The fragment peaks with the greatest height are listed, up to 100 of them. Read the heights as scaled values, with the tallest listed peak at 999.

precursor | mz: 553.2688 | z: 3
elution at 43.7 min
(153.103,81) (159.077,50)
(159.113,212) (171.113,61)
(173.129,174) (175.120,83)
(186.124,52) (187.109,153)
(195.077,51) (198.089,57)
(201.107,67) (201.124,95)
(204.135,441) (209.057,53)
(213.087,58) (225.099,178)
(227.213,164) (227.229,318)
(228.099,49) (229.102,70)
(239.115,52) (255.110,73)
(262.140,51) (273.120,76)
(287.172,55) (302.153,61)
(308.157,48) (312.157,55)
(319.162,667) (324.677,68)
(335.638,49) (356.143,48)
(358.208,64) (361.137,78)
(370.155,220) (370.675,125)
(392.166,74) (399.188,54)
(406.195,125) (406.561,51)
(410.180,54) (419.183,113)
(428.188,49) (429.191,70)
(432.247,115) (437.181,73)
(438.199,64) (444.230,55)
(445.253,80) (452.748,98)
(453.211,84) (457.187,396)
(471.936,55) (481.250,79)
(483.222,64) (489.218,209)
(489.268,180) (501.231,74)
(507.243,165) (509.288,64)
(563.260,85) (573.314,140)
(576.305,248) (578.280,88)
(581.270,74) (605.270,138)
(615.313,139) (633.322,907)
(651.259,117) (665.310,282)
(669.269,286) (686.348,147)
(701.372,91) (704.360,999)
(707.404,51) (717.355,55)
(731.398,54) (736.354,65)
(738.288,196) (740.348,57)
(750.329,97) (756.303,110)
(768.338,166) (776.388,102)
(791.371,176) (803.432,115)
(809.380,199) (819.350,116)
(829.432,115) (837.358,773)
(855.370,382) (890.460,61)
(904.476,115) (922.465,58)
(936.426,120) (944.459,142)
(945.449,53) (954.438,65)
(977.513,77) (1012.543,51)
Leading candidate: TMHSPDVSVAGSGIN(+0.98)GK (prob. 99%)
Mods: deamidation on N15 | Error: +4.1 ppm | Explained intensity: 55% | From protein: AHNAK nucleoprotein (ahnak, F1QZ50) | Organism: Danio rerio | Residues the ladder does not order: T1-H3, P5-D6, G16-K17
Fragment matches: y2 at 204.14, y3 at 319.16, y4 at 432.25, y5 at 489.27, y6 at 576.31, y7 at 633.32, y8 at 704.36, y9 at 803.43, y10 at 890.46, b3 at 370.16, b4 at 457.19, b6 at 669.27, b7 at 768.34, b8 at 855.37, b8^2 at 428.19, b9 at 954.44, y2-H2O at 186.12, y2-NH3 at 187.11, y7-H2O at 615.31, y7-H2O^2 at 308.16, y8-H2O at 686.35, b6-H2O at 651.26, b7-H2O at 750.33, b8-H2O at 837.36, b8-H2O^2 at 419.18, b9-H2O at 936.43, a4 at 429.19, VA internal at 171.11, PD internal at 213.09, HS internal at 225.10, AGSG internal at 273.12, PDV internal at 312.16, SPDV internal at 399.19, HSPD internal at 437.18

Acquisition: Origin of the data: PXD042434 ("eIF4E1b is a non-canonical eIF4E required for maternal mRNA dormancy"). The specimen is from Danio rerio. The proteins underwent trypsin digestion. Peptides were fragmented with HCD.